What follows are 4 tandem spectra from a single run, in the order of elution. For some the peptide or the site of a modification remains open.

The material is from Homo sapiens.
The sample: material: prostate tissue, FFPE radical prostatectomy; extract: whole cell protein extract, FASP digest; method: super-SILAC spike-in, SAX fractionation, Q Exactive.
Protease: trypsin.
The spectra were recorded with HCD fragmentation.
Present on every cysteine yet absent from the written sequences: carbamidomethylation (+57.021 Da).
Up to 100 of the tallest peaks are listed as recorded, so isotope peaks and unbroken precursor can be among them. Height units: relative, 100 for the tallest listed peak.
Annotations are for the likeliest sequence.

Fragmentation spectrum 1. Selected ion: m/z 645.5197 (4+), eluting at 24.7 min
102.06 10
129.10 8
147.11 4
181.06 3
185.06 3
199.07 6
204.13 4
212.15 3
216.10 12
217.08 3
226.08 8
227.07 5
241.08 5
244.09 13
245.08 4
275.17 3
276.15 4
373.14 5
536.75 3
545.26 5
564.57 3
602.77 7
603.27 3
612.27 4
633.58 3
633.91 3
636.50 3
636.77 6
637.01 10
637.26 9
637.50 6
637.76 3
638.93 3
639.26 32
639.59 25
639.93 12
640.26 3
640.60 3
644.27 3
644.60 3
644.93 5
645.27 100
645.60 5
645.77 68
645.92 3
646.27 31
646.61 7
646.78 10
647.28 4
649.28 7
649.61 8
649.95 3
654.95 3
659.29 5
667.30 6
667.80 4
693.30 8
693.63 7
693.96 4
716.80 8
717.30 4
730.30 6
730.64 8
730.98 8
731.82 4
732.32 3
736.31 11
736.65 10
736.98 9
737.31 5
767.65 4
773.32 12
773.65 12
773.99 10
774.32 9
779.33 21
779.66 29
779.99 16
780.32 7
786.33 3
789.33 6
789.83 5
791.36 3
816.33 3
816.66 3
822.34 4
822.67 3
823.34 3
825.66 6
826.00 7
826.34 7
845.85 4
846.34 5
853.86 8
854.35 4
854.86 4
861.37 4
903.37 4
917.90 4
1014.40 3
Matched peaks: y1 +K at 147.11, y2 +G at 204.13, y3 +A at 275.17, y10 2+ at 545.26, y11 2+ +D at 602.77, y12 2+ +E at 667.30, y13 2+ +E at 731.82, y14 2+ +D at 789.33, y15 2+ +E at 853.86, y16 2+ +K at 917.90, y16 3+ at 612.27, y17 3+ +Q at 654.95, y18 3+ +D at 693.30, y19 3+ +E at 736.31, y20 3+ +E at 779.33, y21 3+ +E at 822.34, b2 +NE at 244.09, b3 +E at 373.14, y1-H2O at 129.10, y10-NH3 2+ at 536.75, b2-H2O at 226.08, b2-NH3 at 227.07, a2 at 216.10, int. ED-CO at 217.08, int. ED at 245.08, imm(E) at 102.06, y11 2+ M+1 at 603.27, y12 2+ M+1 at 667.80, y18 3+ M+1 at 693.63, y18 3+ M+2 at 693.96, y13 2+ M+1 at 732.32, y19 3+ M+1 at 736.65, y19 3+ M+2 at 736.98, y19 3+ M+3 at 737.31, y20 3+ M+1 at 779.66, y20 3+ M+2 at 779.99, y20 3+ M+3 at 780.32, y14 2+ M+1 at 789.83, y15 2+ M+1 at 854.35
Candidates:
1. NEEEDQKEDEEDQNEEKGEAGK	99%

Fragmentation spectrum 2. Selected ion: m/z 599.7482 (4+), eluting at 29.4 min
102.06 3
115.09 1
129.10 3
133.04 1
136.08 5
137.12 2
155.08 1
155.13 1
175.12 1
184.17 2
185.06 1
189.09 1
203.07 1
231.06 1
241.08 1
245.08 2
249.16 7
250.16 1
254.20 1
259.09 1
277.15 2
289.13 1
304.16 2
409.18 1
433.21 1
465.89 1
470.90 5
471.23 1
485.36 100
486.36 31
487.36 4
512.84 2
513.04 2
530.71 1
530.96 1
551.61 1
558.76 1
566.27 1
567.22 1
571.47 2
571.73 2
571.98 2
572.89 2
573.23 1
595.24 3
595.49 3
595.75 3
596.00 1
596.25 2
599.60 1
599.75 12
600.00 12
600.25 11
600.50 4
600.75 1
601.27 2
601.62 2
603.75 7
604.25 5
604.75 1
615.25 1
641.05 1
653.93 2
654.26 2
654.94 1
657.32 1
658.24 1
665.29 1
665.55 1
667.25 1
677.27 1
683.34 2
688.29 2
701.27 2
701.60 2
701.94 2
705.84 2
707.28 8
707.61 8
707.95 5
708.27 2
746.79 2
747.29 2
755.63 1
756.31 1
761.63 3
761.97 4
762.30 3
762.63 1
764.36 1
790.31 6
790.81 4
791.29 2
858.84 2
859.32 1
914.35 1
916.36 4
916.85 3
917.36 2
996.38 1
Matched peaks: y1 +R at 175.12, y2 +E at 304.16, y3 +E at 433.21, y5 +ED at 677.27, y9 2+ at 603.75, y12 2+ +GND at 746.79, y13 2+ +S at 790.31, y14 2+ +H at 858.84, y14 3+ at 572.89, y15 2+ +N(+0.98) at 916.36, y16 3+ +K at 653.93, y17 3+ +C at 707.28, y18 3+ +Y at 761.63, b2 +LY at 277.15, b6 2+ at 409.18, b10 2+ at 595.75, y8-NH3 2+ at 530.71, a2 at 249.16, p-NH3 4+ at 595.49, p 4+ at 599.75, int. YCKN(+0.98) at 567.22, imm(E) at 102.06, imm(C(cam)) at 133.04, imm(Y) at 136.08, a2 M+1 at 250.16, y14 3+ M+1 at 573.23, b10 2+ M+1 at 596.25, p 4+ M+1 at 600.00, p 4+ M+2 at 600.25, p 4+ M+3 at 600.50, y9 2+ M+1 at 604.25, y9 2+ M+2 at 604.75, y16 3+ M+1 at 654.26, y17 3+ M+1 at 707.61, y17 3+ M+2 at 707.95, y12 2+ M+1 at 747.29, y18 3+ M+1 at 761.97, y18 3+ M+2 at 762.30, y18 3+ M+3 at 762.63, y13 2+ M+1 at 790.81, y15 2+ M+1 at 916.85, y15 2+ M+2 at 917.36
Candidates:
1. LYCKN(+0.98)HSGNDERDEEDEER	99%

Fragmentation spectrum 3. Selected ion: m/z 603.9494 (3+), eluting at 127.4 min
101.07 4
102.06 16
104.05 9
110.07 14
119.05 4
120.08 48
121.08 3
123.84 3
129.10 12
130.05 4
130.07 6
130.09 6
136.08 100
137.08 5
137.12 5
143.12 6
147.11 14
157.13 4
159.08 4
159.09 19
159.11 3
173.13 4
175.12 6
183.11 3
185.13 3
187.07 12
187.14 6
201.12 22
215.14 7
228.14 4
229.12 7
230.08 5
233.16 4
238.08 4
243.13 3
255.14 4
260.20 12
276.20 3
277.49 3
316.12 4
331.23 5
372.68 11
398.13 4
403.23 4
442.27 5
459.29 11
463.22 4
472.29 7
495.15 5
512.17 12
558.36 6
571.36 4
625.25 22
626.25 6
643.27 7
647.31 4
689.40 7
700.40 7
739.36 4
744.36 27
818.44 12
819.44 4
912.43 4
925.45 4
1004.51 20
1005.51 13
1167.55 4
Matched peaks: y1 +K at 147.11, y2 +L at 260.20, y3 +A at 331.23, y4 +Q at 459.29, y5 +V at 558.36, y6 +M at 689.40, y7 +E at 818.44, y9 +GE at 1004.51, y10 +Y at 1167.55, b2 +EG at 187.07, b7 at 643.27, y1-H2O at 129.10, y1-NH3 at 130.09, y4-NH3 at 442.27, b5-H2O at 398.13, b6-H2O at 512.17, b7-H2O at 625.25, b7-NH3 at 626.25, a1 at 102.06, a2 at 159.08, int. AL-CO at 157.13, int. AL at 185.13, int. NL at 228.14, int. N(+0.98)N at 230.08, int. GEE at 316.12, int. LYGE at 463.22, imm(Q) at 101.07, imm(M) at 104.05, imm(Y) at 136.08, imm(Y) M+1 at 137.08, y7 M+1 at 819.44, y9 M+1 at 1005.51
Candidates:
1. EGGGN(+0.98)NLYGEEMVQALK	80%
2. EGGGNN(+0.98)LYGEEMVQALK	15%
Same sequence; the site is what is uncertain.

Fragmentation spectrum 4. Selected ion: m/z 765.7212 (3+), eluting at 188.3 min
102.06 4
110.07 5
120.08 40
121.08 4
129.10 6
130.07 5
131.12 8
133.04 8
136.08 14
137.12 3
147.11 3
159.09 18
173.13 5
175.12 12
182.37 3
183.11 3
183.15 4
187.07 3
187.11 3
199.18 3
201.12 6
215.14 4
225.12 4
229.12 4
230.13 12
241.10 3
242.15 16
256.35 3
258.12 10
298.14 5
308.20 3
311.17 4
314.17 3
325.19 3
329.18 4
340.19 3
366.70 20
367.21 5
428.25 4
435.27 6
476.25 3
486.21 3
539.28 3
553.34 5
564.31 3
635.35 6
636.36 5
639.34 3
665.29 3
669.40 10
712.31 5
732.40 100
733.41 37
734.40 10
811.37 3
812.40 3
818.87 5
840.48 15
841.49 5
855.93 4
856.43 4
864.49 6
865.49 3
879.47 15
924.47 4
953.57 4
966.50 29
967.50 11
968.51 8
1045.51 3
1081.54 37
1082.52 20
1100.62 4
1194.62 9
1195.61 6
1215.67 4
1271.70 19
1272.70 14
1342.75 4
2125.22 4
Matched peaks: y1 +R at 175.12, y3 +LF at 435.27, y4 +E at 564.31, y5 +A at 635.35, y6 +P at 732.40, y6 2+ at 366.70, y7 +F at 879.47, y8 +S at 966.50, y9 +D at 1081.54, y10 +L at 1194.62, b2 +LQ at 242.15, b3 +S at 329.18, b6 +LNL at 669.40, y19-H2O 2+ at 1082.52, b2-NH3 at 225.12, b3-H2O at 311.17, b5-NH3 at 539.28, b9-NH3 at 924.47, int. SL-CO at 173.13, int. SL-H2O at 183.11, int. SL at 201.12, int. LT at 215.14, int. LD at 229.12, int. PAE at 298.14, int. AEL at 314.17, int. SLNL at 428.25, imm(E) at 102.06, imm(F) at 120.08, imm(C(cam)) at 133.04, imm(F) M+1 at 121.08, y6 2+ M+1 at 367.21, y5 M+1 at 636.36, y6 M+1 at 733.41, y6 M+2 at 734.40
Candidates:
1. LQSLNLTGNCLDSFPAELFR	99%